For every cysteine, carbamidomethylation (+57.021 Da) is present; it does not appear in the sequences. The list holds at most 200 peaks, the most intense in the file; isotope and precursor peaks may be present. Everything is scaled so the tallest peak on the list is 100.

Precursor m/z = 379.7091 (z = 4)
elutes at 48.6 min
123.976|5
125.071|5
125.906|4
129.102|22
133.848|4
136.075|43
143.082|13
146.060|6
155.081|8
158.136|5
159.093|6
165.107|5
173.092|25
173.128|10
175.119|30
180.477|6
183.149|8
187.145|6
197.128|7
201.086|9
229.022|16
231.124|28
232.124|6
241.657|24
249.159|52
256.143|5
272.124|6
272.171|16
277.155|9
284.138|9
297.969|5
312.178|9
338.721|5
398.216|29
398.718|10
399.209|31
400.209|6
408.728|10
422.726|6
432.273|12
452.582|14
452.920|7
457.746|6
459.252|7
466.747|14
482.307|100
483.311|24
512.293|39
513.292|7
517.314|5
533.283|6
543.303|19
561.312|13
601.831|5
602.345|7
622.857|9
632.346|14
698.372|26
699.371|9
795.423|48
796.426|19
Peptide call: AAEALKHPWISHR (0.99)
Chemical formula: C69H106N22O17; Theoretical neutral mass: 1514.8106 Da; Cleavages seen: 9 of 12; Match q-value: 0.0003; Protein's organism: Homo sapiens; Observed mass: 1514.807 Da; Cleavage: one end was not made by the enzyme; Residues whose order the peaks leave open: A4-K6
Interpreted peaks: 125.071 b2-H2O; 143.082 b2; 159.093 imm. W; 175.119 y1; 272.124 b3; 312.178 y2; 398.216 y6++; 398.718 y6++ isotope; 399.209 y3; 400.209 y3 isotope; 466.747 y7++; 512.293 y4; 513.292 y4 isotope; 622.857 y10++; 698.372 y5; 699.371 y5 isotope; 795.423 y6; 796.426 y6 isotope

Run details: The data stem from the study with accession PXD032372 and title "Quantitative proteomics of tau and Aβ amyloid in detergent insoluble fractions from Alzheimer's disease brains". The sample was taken from Homo sapiens. Experimental condition: material: frontal cortex; clinical group: Alzheimer's disease. The digest was prepared with trypsin. Acquisition details: instrument Orbitrap Eclipse, fragmentation HCD.